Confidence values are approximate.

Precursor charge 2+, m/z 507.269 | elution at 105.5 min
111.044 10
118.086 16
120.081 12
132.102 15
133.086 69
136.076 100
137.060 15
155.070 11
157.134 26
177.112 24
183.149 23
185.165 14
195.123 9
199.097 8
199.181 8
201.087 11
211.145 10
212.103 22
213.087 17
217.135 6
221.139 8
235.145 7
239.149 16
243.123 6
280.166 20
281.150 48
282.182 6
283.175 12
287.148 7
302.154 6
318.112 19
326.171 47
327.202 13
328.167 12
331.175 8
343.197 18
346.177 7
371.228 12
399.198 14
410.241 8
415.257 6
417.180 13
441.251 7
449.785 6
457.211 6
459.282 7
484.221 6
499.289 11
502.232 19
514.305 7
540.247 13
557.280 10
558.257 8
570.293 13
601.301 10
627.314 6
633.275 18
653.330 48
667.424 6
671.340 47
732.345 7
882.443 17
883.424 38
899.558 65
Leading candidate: LPDPFTPNL
Match confidence: 99%
Also possible: none
Modified residues: none
Formula: C48H72N10O14
Monoisotopic mass: 1012.5229 Da
Intensity explained: 29%
Bond coverage: 5 of 8
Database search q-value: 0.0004
Organism: Homo sapiens
Peak labels: y1+ (132.102) | y3+ (343.197) | b2+ (211.145) | b3+ (326.171) | b5+ (570.293) | b6+ (671.340) | b8+ (882.443) | y8-NH3+ (883.424) | b6-H2O+ (653.330) | a2+ (183.149) | internal PFT-H2O (328.167) | internal PFT (346.177) | internal PDPF (457.211) | internal PDPFT (558.257) | F immonium (120.081)

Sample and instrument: Sample species: Homo sapiens. Sample details: material: primary tumor tissue (rectum); clinical group: rectum adenocarcinoma; extract: HLA class I peptides (W6/32 immunoprecipitation). No protease digestion was performed before the peptides were measured. The mass spectrometer used for acquisition was Orbitrap Ascend.